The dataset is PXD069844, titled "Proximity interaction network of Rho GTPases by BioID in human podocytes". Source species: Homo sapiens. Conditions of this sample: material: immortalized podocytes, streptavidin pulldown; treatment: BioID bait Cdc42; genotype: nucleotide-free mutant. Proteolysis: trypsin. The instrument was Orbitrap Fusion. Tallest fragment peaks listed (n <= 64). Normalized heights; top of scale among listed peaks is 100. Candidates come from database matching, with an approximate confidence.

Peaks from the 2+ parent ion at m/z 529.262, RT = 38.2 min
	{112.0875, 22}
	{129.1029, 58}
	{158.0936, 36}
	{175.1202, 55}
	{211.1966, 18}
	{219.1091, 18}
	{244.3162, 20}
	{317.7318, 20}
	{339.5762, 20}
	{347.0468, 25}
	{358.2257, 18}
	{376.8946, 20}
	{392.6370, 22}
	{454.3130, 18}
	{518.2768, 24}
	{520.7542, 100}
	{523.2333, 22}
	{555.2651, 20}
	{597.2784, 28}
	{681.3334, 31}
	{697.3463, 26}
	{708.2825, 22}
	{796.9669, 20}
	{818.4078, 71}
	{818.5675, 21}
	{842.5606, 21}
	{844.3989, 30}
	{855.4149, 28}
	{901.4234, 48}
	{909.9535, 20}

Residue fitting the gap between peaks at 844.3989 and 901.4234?
The match is glycine (G): gap 57.0245, residue mass 57.0215.

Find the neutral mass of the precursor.
1056.509 Da, found by subtracting 1.00728 from the m/z and multiplying the difference by 2.

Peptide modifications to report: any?
No, nothing to report.

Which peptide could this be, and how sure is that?
RGYYGQSAR [confident]

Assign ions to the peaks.
175.1202: y1 | 518.2768: y5 | 681.3334: y6 | 844.3989: y7 | 901.4234: y8 | 597.2784: b5 | 158.0936: y1-NH3 | 523.2333: b4-NH3 | 520.7542: prec-NH3++ | 112.0875: imm. R-NH3